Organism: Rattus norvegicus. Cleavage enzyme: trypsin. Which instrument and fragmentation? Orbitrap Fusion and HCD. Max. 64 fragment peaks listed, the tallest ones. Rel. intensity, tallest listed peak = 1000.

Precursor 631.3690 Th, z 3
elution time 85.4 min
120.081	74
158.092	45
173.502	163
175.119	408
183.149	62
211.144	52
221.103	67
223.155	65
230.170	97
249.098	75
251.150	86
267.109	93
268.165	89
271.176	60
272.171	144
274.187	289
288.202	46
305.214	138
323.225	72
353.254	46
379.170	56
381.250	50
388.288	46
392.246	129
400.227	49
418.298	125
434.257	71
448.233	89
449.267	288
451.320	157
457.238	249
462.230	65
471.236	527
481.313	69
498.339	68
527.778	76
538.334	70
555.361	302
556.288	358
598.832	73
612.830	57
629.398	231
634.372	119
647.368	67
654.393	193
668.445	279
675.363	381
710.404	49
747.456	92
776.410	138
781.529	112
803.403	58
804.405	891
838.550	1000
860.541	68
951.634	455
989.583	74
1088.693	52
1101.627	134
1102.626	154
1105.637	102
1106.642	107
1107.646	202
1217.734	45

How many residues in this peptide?
The peptide has 15 residues.

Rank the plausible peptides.
* (tmtpro)-SGPEEHLGILGPLIR (prob. 99%)

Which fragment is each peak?
158.092 y_1-NH3+, 175.119 y_1+, 183.149 int PL-CO, 211.144 int PL, 223.155 int HL-CO, 249.098 int EH-H2O, 251.150 int HL, 267.109 int EH, 268.165 int LGP, 271.176 y_2-NH3+, 288.202 y_2+, 305.214 tag ion, 381.250 int ILGP, 392.246 b_1+, 449.267 b_2+, 462.230 b_6-H2O++, 471.236 b_6++, 481.313 y_4-NH3+, 498.339 y_4+, 527.778 b_7++, 538.334 y_5-NH3+, 555.361 y_5+, 556.288 b_8++, 612.830 b_9++, 647.368 a_4+, 668.445 y_6+, 675.363 b_4+, 776.410 a_5+, 781.529 y_7+, 804.405 b_5+, 838.550 y_8+, 951.634 y_9+, 1088.693 y_10+, 1217.734 y_11+

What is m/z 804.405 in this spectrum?
It is b_5+ at m/z 804.405: the first 5 residues (SGPEE), charge 1+.